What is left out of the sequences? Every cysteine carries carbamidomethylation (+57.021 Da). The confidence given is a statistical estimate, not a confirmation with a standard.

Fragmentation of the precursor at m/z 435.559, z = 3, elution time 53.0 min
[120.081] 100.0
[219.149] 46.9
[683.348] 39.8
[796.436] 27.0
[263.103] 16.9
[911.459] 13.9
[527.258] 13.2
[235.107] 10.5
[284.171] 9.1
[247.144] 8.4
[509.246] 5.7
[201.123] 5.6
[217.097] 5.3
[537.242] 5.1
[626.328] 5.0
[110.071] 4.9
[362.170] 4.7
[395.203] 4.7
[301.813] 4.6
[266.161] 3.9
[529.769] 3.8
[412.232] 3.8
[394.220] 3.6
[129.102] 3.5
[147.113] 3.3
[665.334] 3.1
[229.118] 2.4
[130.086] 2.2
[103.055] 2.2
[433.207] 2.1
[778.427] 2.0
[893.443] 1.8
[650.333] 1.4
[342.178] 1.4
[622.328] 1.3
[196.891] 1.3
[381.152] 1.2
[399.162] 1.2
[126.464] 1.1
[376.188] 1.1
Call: FVFDLGVDQHK
Assignment confidence: very strong, 99%
Close rivals: none in contention
Theoretical neutral mass: 1303.6561 Da
Bond coverage: 9 of 10
Taxon: Sordaria macrospora
Precursor neutral mass: 1303.655 Da
What each peak is:
m/z 110.071: immonium H
m/z 120.081: immonium F
m/z 129.102: y1-H2O
m/z 130.086: y1-NH3
m/z 147.113: y1
m/z 201.123: DL-CO internal
m/z 219.149: a2
m/z 229.118: DL internal
m/z 235.107: FD-CO internal
m/z 247.144: b2
m/z 263.103: FD internal
m/z 266.161: y2-H2O
m/z 284.171: y2
m/z 342.178: y6^2
m/z 362.170: VFD internal
m/z 376.188: FDL internal
m/z 381.152: DQH internal
m/z 394.220: b3
m/z 395.203: y3-NH3
m/z 412.232: y3
m/z 433.207: FDLG internal
m/z 509.246: b4
m/z 527.258: y4
m/z 529.769: y9^2
m/z 622.328: b5
m/z 626.328: y5
m/z 665.334: y6-H2O
m/z 683.348: y6
m/z 778.427: b7
m/z 796.436: y7
m/z 893.443: b8
m/z 911.459: y8

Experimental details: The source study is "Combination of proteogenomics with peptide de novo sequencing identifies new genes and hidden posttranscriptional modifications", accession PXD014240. Source organism: Sordaria macrospora. Digested with trypsin.